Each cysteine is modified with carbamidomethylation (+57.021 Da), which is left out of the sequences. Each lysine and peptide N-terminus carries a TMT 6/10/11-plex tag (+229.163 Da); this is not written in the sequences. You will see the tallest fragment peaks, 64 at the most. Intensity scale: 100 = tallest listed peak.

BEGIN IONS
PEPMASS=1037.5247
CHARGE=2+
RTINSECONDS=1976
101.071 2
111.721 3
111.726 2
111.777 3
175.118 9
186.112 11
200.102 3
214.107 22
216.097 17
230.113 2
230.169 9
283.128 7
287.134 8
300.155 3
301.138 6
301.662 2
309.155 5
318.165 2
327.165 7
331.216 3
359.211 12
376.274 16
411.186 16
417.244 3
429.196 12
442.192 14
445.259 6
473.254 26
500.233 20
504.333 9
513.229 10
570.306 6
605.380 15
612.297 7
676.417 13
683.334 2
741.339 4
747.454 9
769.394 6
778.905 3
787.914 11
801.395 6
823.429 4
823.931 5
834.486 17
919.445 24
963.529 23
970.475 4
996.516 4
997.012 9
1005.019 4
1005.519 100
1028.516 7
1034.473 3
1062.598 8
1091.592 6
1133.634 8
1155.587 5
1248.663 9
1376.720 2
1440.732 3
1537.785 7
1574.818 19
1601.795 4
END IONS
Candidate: ENPPM(ox)LLDGGTGTEIER, probability 0.90
Cleavages seen: 7 of 16; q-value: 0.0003; Protein match: Homocysteine S-methyltransferase family protein (DQK91_19640, A0A6P1ZD00); Species: Oceanidesulfovibrio marinus; Measured neutral mass: 2073.035 Da; Order not shown by the fragments: P4-L7, G9-E14, I15-E16
Ions assigned:
| m/z | ion |
|---|---|
| 175.118 | y1 |
| 417.244 | y3 |
| 919.445 | y9 |
| 1034.473 | y10 |
| 801.395 | y15++ |
| 359.211 | b1 |
| 473.254 | b2 |
| 570.306 | b3 |
| 1155.587 | b8 |
| 287.134 | y2-NH3 |
| 1440.732 | y14-CH4SO |
| 1537.785 | y15-CH4SO |
| 769.394 | y15-CH4SO++ |
| 1091.592 | b8-CH4SO |
| 331.216 | a1 |
| 445.259 | a2 |
| 1005.519 | precursor-CH4SO++ |
| 1028.516 | precursor-H2O++ |
| 230.169 | cleaved tag |

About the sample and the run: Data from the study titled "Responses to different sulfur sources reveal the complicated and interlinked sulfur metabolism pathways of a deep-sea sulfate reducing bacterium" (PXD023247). Biological source: Oceanidesulfovibrio marinus. Sample details: run type: fraction series; strain: CS1; material: cells. The sample was digested using trypsin. Spectra from Q Exactive Plus, fragmentation method HCD.